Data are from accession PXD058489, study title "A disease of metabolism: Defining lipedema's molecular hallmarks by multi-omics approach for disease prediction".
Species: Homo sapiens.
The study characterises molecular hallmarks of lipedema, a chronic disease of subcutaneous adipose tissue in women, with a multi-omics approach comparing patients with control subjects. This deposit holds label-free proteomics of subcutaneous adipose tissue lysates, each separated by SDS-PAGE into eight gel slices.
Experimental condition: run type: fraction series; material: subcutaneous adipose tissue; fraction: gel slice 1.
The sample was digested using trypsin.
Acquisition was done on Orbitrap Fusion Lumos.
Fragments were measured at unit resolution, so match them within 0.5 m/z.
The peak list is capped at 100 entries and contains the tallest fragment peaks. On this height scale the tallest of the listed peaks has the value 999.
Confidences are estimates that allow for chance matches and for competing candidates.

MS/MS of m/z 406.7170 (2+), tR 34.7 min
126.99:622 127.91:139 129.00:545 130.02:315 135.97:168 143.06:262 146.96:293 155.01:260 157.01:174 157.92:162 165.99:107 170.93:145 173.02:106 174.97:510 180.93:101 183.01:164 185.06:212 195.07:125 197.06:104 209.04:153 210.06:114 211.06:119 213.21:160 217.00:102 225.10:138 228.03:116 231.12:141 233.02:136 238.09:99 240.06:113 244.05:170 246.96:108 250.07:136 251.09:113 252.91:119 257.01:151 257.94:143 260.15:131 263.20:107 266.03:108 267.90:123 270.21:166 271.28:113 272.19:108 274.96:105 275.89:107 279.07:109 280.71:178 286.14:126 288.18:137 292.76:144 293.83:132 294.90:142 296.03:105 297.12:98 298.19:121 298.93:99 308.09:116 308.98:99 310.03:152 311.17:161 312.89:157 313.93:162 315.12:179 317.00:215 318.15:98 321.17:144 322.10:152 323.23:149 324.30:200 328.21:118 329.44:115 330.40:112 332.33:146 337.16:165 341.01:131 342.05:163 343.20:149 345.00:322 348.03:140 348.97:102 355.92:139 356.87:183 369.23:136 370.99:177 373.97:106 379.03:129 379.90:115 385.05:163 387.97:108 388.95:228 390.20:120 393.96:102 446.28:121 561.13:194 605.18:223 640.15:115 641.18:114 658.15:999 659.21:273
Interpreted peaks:
ion	m/z
y1-H2O	129.00
b2-NH3	240.06
y2	244.05
b2	257.01
b3	385.05
Best candidate: QQQSPPK
Probability correct: 45%
Other contenders: VADWPPK, 10%; another sequence or form, 45%